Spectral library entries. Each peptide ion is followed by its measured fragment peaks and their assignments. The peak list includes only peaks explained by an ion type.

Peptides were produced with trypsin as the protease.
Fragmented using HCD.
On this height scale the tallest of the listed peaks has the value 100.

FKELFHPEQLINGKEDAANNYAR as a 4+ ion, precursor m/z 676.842
110.070 17 imm. H
120.080 34 imm. F
175.116 15 y1
276.172 48 b2
405.217 25 b3
514.757 18 b8++
523.260 28 y4
637.302 32 y5
708.332 36 y6
779.372 55 y7
802.420 70 b6
810.399 43 y21+++
810.736 100 y21+++ isotope
894.412 55 y8
1023.462 54 y9
ID confidence: confident, 99%